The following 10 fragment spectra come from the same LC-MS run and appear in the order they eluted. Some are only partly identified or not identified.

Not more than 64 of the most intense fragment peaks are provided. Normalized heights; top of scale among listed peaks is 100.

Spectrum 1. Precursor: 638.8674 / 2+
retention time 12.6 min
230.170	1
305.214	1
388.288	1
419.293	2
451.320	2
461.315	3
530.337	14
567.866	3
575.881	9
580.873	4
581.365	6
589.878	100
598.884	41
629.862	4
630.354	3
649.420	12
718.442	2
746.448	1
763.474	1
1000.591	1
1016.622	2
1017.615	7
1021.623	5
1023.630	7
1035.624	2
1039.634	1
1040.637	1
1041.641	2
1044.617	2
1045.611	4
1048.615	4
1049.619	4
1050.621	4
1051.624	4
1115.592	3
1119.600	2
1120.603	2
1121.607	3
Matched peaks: -
Candidate: no peptide assigned

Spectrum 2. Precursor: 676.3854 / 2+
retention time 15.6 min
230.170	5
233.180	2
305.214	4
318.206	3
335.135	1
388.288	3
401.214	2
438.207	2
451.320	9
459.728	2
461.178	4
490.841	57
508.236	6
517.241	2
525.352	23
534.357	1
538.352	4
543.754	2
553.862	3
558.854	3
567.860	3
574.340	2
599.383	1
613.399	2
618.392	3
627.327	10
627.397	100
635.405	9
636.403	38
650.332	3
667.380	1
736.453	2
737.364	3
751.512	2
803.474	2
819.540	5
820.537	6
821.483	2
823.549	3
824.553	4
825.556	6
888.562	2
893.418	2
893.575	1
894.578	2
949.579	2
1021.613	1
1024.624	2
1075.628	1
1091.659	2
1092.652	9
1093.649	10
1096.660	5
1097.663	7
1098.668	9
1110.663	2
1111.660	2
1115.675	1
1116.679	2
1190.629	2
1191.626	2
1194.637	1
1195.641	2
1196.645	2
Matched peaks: -
Candidate: none found

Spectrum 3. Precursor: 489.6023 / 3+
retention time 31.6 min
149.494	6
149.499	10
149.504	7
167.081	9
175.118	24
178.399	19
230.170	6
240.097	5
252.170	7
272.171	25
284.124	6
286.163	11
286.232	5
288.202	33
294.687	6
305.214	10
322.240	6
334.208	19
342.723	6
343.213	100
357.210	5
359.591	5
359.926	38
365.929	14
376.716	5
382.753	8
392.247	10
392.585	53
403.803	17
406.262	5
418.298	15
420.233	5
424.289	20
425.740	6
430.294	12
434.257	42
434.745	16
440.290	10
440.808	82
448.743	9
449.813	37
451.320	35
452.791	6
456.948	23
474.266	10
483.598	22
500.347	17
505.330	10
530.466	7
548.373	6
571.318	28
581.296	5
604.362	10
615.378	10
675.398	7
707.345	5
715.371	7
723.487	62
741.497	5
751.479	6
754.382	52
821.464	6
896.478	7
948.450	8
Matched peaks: -
Candidate: no confident match

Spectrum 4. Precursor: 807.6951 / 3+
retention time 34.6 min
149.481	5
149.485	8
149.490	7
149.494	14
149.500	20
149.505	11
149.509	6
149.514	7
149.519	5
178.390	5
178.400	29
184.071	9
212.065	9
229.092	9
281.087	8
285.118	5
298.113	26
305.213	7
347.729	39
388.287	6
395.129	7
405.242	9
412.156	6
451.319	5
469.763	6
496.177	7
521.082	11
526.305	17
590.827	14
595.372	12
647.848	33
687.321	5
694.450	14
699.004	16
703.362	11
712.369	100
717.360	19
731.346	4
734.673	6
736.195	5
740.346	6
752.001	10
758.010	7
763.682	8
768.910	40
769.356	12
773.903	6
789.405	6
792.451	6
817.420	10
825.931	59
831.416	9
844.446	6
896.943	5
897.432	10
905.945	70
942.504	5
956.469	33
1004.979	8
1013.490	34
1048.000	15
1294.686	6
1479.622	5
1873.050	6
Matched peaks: -
Candidate: none found

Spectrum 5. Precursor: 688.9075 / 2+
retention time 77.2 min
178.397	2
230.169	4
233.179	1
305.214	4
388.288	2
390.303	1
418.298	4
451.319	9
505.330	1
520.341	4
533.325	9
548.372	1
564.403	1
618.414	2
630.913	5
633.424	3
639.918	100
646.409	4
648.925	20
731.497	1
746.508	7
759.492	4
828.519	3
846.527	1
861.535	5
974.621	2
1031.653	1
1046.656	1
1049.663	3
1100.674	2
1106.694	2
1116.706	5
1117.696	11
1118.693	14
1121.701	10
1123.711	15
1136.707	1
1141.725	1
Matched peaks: -
Candidate: unassigned

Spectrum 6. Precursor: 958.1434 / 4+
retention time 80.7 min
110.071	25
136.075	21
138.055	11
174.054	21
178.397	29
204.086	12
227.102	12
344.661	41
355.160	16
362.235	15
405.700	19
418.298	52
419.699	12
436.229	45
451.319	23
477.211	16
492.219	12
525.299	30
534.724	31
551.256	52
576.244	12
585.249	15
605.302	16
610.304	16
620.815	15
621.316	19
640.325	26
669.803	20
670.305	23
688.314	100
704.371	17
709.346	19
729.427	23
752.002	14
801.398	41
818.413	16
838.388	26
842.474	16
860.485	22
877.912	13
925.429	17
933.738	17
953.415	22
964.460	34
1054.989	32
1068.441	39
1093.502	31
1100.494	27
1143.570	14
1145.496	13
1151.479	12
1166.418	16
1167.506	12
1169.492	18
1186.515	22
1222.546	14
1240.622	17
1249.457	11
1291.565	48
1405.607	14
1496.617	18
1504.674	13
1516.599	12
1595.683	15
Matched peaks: -
Candidate: unassigned

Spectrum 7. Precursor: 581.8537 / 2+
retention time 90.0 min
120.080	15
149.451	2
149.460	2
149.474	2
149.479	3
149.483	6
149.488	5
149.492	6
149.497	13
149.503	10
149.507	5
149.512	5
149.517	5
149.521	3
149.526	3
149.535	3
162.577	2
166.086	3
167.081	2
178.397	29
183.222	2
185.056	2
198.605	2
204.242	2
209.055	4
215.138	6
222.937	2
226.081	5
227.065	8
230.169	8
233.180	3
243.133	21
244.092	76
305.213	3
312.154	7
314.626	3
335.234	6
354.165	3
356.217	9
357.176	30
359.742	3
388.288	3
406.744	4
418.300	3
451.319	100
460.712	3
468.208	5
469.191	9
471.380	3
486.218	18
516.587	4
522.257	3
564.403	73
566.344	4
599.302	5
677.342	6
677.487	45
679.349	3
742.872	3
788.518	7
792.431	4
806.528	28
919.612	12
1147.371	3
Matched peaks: 451.32 -> y1 +K[TMTpro], 564.40 -> y2 +L, 677.49 -> y3 +L, 486.22 -> b5, 599.30 -> b6 +L, 468.21 -> b5-H2O, 305.21 -> tag ion
Candidate: [Acetyl]-ADSGLLLK[TMTpro]
Match probability: 0.35
Competing matches: something unlisted (prob. 0.65)

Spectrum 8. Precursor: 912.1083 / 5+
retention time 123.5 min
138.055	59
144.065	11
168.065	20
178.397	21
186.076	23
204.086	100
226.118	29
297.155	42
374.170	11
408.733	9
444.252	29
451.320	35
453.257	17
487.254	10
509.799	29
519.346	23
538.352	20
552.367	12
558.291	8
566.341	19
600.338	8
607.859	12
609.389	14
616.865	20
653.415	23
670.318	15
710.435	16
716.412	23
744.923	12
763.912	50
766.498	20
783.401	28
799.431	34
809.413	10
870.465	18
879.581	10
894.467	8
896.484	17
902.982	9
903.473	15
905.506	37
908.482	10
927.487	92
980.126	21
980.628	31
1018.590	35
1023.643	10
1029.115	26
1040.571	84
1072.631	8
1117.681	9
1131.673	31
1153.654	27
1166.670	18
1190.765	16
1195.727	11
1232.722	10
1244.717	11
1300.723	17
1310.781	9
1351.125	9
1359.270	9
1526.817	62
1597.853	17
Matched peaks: -
Candidate: unassigned

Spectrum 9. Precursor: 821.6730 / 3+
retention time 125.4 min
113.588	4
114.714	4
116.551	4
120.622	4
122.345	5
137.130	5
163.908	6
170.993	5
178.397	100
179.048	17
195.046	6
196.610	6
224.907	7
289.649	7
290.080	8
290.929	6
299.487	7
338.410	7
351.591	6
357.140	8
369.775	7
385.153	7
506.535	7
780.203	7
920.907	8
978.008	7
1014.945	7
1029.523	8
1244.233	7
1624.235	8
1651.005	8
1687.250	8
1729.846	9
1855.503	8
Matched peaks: -
Candidate: unassigned

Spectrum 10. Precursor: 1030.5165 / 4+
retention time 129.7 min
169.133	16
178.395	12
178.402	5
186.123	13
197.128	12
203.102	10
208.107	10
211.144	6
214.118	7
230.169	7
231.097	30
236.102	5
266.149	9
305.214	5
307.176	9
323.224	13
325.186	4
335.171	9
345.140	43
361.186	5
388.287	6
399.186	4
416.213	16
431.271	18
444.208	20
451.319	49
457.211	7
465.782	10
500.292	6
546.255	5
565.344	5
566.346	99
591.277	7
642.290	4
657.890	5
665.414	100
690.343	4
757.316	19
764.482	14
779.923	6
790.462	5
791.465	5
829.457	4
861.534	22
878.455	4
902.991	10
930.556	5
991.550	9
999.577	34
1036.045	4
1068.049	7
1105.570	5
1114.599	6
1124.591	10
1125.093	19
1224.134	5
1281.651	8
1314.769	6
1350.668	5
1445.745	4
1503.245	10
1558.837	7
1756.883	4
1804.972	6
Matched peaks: 451.32 -> y1 +K[TMTpro], 566.35 -> y2 +D, 665.41 -> y3 +V, 764.48 -> y4 +V, 861.53 -> y5 +P, 431.27 -> y5(2+), 1068.05 -> b16(2+), 1124.59 -> b17(2+) +I, 930.56 -> y6-H3PO4, 465.78 -> y6-H3PO4(2+), 878.46 -> b5-NH3, 169.13 -> int. PV-CO, 186.12 -> int. NV-CO, 197.13 -> int. PV, 203.10 -> int. TT, 211.14 -> int. PL, 214.12 -> int. NV, 361.19 -> int. NVF, 457.21 -> int. PLMD, 642.29 -> int. PLMDNA, 305.21 -> tag ion, 1125.09 -> b17(2+) M+1
Candidate: [TMTpro]-TENVFVDEPLIHATTYIPLMDNADSS[Phospho]PVVDK[TMTpro]
Match probability: 0.90
Competing matches: -
Monoisotopic mass: 4118.0456 Da
Share of listed intensity explained: 53%
Protein's organism: Homo sapiens

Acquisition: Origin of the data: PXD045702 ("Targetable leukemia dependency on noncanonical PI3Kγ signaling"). The sample was prepared from Homo sapiens. Urea lysis, reduction/alkylation, LysC/trypsin digestion, TMTpro-18plex labelling, Fe-NTA phosphopeptide enrichment (mini-phos), StageTip desalting; nanoLC on Accucore C18 column, Orbitrap Fusion Lumos with FAIMSpro, high-resolution MS2. Conditions of this sample: extract: phosphopeptide enrichment (Fe-NTA). Enzyme: trypsin. The fragmentation method was HCD, and the measurements were made on Orbitrap Fusion Lumos.